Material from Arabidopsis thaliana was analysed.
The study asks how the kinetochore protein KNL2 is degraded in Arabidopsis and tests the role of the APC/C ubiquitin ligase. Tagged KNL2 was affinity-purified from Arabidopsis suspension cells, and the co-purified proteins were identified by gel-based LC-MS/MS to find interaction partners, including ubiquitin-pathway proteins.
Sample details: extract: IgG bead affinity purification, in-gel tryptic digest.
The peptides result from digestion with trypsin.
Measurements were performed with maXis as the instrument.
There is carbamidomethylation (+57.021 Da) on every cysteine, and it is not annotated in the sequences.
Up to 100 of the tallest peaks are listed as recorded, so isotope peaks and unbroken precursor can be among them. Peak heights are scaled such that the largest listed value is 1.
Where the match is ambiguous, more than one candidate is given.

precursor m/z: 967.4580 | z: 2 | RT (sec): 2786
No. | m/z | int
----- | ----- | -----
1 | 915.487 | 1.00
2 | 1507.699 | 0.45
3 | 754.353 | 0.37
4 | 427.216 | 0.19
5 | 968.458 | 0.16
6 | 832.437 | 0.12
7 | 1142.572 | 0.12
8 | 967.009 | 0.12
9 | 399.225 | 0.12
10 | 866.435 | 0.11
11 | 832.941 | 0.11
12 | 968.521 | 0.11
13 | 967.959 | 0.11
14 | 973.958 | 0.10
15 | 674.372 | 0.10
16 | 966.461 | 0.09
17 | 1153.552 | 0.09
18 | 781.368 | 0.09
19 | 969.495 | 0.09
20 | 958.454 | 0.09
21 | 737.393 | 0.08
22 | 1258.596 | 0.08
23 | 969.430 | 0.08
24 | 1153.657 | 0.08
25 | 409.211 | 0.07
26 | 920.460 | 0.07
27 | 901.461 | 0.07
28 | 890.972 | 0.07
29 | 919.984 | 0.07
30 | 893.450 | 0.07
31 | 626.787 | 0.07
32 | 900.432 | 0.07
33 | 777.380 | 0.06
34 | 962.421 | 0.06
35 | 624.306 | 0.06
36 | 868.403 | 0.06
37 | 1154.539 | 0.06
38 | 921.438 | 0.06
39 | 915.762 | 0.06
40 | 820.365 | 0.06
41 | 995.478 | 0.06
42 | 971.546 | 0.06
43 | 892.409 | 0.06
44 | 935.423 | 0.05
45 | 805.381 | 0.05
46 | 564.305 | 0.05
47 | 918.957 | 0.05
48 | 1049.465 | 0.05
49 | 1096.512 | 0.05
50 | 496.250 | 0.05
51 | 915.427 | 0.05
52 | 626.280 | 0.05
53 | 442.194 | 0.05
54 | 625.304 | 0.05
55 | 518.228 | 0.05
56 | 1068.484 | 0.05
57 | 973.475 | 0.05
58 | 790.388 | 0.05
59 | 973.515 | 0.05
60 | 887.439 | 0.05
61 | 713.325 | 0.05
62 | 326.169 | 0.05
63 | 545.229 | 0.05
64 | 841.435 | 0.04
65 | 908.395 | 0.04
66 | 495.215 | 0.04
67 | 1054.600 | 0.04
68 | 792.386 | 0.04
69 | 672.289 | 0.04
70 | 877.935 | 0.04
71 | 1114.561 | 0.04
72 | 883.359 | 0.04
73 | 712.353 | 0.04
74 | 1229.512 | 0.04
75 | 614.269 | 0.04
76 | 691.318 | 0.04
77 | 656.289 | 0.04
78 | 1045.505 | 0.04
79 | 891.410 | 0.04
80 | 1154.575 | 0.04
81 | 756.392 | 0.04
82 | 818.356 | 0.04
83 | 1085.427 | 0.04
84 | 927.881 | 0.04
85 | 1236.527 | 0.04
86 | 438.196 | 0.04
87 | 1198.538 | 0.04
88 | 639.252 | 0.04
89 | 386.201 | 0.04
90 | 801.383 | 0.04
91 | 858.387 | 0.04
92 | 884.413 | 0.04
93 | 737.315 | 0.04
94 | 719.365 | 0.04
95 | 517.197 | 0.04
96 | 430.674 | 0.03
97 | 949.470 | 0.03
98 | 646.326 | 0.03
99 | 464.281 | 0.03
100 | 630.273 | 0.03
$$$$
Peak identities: 496.250 y4 | 624.306 y5 | 737.393 y6 | 866.435 y7 | 995.478 y8 | 1153.552 y10 | 1507.699 y13 | 754.353 y13^2 | 326.169 b3 | 427.216 b4 | 781.368 b7 | 868.403 b8 | 1068.484 b10 | 409.211 b4-18 | 921.438 b9-18 | 399.225 a4 | 958.454 parent-18^2 | 442.194 int(PQES) | 625.304 y5+i
Match: (+26)-VAETPQESAEEIQSYAR - 0.85
Modified residues: an acetaldehyde adduct on the N-terminus
Precursor error: -2.6 ppm
Intensity explained: 28%
Backbone bonds with an ion: 9 of 16
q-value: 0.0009
Species: Arabidopsis thaliana
Measured neutral mass: 1932.901 Da